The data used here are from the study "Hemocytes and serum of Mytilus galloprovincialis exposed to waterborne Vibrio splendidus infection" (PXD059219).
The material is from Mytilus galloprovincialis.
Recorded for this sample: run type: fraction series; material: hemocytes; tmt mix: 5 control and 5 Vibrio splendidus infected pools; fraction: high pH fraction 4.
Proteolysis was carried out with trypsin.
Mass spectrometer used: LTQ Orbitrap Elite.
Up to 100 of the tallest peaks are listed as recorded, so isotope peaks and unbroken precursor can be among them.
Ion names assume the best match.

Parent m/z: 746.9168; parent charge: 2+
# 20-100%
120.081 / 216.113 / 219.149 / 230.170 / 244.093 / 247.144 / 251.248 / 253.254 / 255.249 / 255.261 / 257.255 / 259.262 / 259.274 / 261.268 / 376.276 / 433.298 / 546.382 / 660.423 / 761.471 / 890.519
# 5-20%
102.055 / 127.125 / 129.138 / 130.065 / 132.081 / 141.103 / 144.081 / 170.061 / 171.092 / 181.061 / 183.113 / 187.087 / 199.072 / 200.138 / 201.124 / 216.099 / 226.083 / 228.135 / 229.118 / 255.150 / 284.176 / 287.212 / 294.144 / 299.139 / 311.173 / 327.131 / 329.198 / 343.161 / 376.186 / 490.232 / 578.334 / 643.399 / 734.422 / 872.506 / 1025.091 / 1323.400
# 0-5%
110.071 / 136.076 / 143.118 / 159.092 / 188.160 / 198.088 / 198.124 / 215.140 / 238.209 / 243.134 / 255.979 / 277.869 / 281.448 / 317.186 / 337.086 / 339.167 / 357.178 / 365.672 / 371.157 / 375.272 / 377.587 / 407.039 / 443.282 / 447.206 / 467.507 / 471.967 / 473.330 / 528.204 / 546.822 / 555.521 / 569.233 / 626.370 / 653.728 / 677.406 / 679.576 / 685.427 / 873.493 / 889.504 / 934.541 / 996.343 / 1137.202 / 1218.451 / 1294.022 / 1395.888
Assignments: 219.15: a2; 120.08: imm. F; 230.17: whole tag; 433.30: y2; 761.47: y5; 376.28: y1; 247.14: b2; 546.38: y3; 890.52: y6; 660.42: y4; 127.13: reporter ion; 129.14: reporter ion; 376.19: b3; 643.40: y4-NH3; 343.16: int VEN; 102.06: imm. E; 872.51: y6-H2O; 490.23: b4; 339.17: int ENI-H2O; 357.18: int ENI; 873.49: y6-NH3
Best hit: FVENIETNLGK[TMT6plex] (prob. 0.99)
Mods: a TMT 6/10/11-plex tag on K11 | Molecular formula: C64[13C]4H110N15[15N]O21 | Calculated monoisotopic mass: 1491.8136 Da | Matched intensity: 37% | Neutral mass: 1491.819 Da